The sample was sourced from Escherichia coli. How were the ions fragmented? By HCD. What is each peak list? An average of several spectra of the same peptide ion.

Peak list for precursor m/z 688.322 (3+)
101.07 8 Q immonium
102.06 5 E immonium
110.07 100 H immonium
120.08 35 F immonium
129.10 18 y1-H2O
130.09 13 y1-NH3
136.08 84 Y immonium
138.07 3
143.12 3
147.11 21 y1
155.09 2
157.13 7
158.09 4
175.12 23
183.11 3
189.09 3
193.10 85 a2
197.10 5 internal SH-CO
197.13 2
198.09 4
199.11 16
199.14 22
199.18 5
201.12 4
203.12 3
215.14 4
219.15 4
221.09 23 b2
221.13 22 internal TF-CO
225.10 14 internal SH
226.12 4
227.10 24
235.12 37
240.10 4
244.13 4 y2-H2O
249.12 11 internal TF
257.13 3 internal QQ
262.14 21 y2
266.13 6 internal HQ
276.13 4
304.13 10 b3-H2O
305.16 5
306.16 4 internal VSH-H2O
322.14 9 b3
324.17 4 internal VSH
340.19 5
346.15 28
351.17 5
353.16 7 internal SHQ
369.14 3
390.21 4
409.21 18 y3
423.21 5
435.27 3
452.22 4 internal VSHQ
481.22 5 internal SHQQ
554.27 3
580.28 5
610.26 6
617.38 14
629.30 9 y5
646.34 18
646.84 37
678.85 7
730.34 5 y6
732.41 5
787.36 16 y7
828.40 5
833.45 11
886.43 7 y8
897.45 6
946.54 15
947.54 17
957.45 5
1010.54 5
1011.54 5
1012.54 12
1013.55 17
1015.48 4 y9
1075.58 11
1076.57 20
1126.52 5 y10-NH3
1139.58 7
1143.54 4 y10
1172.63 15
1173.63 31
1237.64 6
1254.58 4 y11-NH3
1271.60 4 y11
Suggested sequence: GYTFVSHQQEVGTGYFDK, very high
PTMs: none
Elemental formula: C94H131N23O30
Monoisotopic mass: 2061.9432 Da
Share of listed intensity explained: 53%
Bonds covered: 12 of 17